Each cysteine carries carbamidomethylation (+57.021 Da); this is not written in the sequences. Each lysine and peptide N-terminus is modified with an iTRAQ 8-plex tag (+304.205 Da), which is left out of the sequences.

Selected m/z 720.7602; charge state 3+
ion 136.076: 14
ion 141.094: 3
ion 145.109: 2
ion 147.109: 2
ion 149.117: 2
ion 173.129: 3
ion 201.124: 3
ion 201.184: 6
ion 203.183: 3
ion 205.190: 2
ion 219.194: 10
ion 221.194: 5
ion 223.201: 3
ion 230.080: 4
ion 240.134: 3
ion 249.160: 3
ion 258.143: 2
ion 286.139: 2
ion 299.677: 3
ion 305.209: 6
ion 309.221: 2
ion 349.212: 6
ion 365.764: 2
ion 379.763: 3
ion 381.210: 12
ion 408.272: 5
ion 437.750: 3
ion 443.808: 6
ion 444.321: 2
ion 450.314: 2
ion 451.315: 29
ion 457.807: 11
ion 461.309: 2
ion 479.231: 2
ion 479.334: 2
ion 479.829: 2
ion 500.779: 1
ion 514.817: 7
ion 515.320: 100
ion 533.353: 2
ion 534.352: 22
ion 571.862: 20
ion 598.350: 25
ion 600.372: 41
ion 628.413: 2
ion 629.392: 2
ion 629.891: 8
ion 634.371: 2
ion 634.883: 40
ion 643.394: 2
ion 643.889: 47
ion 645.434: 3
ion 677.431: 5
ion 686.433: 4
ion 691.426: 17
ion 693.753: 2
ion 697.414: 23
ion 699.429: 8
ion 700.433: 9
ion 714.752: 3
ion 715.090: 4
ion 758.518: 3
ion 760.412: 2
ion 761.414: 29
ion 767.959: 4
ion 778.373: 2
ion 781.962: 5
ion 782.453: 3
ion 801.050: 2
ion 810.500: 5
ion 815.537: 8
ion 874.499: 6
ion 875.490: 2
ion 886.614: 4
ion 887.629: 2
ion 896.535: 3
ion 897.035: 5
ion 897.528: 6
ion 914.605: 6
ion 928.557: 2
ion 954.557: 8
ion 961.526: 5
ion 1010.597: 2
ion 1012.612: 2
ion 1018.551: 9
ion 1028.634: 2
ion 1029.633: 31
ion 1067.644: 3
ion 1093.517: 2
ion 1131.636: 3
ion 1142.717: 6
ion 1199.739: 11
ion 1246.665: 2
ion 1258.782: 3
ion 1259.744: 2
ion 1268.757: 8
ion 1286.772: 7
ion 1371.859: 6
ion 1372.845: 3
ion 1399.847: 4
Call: RAILGVDLGSLYM[Oxidation]K
Match probability: 0.99
Other contenders: none
Formula: C83[13C]14H166N24[15N]2O26S
Cleavages seen: 12 of 13
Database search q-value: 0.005
From protein: Uncharacterized protein (PTTT1_LOCUS34324, A0A8J9T9V5)
Species: Phaeodactylum tricornutum
Neutral mass: 2159.259 Da
Termini: one end was not made by the enzyme
Order not shown by the fragments: A2-I3
Explained peaks: immonium Y = 136.08, int SL-CO = 173.13, int SL = 201.12, int LGS-H2O = 240.13, int LGS = 258.14, int DLG = 286.14, y2++ = 299.68, tag ion = 305.21, y3-CH4SO++ = 349.21, b4++ = 379.76, y3++ = 381.21, b5++ = 408.27, y4++ = 437.75, y1 = 451.32, b6++ = 457.81, b1 = 461.31, y6-H2O++ = 500.78, b7++ = 515.32, y2-CH4SO = 534.35, b8++ = 571.86, y2 = 598.35, b9++ = 600.37, b3-NH3 = 628.41, b10-H2O++ = 634.88, b10++ = 643.89, b3 = 645.43, b11-H2O++ = 691.43, y3-CH4SO = 697.41, precursor-CH4SO+++ = 699.43, b11++ = 700.43, precursor-H2O+++ = 714.75, precursor-NH3+++ = 715.09, b4 = 758.52, y3 = 761.41, b12++ = 781.96, y4-CH4SO = 810.50, b5 = 815.54, y4 = 874.50, a6 = 886.61, y5-CH4SO = 897.53, b6 = 914.61, y6-CH4SO = 954.56, y5 = 961.53, b7-NH3 = 1012.61, y6 = 1018.55, b7 = 1029.63, y7-CH4SO = 1067.64, y7 = 1131.64, b8 = 1142.72, b9 = 1199.74, y8 = 1246.67, a10 = 1258.78, b10-H2O = 1268.76, b10 = 1286.77, a11 = 1371.86, b11 = 1399.85

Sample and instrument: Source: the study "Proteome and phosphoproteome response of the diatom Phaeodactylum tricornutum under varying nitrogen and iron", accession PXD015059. Sample origin: Phaeodactylum tricornutum. Conditions of this sample: material: cells. Digestion of the proteins employed trypsin. The mass spectrometer used for acquisition was LTQ Orbitrap Velos.